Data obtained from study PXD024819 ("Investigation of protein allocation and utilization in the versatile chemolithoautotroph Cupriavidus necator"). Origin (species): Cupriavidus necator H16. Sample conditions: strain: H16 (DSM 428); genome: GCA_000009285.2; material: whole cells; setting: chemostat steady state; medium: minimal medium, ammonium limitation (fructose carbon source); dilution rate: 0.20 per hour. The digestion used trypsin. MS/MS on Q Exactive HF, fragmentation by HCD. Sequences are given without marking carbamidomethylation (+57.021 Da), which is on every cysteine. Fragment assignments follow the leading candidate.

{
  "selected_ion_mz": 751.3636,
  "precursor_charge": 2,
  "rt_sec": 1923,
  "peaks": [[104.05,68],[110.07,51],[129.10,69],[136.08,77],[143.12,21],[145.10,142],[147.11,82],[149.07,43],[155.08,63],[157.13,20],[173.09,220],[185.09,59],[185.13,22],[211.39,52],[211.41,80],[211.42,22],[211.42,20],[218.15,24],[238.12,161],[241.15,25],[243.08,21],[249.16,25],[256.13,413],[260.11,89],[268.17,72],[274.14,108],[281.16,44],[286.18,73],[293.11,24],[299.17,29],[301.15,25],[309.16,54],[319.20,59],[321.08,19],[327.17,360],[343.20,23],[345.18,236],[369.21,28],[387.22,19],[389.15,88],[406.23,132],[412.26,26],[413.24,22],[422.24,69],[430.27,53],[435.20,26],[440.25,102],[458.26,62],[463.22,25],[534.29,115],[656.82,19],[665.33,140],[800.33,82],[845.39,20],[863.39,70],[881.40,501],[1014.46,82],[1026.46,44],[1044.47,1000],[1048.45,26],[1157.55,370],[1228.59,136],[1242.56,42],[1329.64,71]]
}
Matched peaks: {"y_1": 147.11, "y_2": 218.15, "y_3": 319.20, "y_4": 406.23, "y_5": 534.29, "y_6": 665.33, "y_8": 881.40, "y_9": 1044.47, "y_10": 1157.55, "y_11": 1228.59, "y_12": 1329.64, "b_2": 173.09, "b_3": 274.14, "b_4": 345.18, "b_5": 458.26, "y_1-18": 129.10, "y_8-18": 863.39, "y_9-18": 1026.46, "y_12-17^2+": 656.82, "b_2-18": 155.08, "b_3-18": 256.13, "b_4-18": 327.17, "b_5-18": 440.25, "a_2": 145.10, "a_5": 430.27, "internal AL-28": 157.13, "internal AL": 185.13, "internal MQ": 260.11, "internal TAL-18": 268.17, "internal TAL": 286.18, "internal YE": 293.11, "internal TTAL": 387.22, "immonium M": 104.05, "immonium Y": 136.08}
Ranking:
1) ATTALYESMQSTAK - 99%
Mods: none | Chemical formula: C63H104N16O24S | Theoretical neutral mass: 1500.7130 Da | Error: -0.2 ppm | Explained intensity: 79% | Protein match: Phasin (phaP2, Q7WXD2) | Position in protein: 141-154 | Taxon: Cupriavidus necator | Measured neutral mass: 1500.713 Da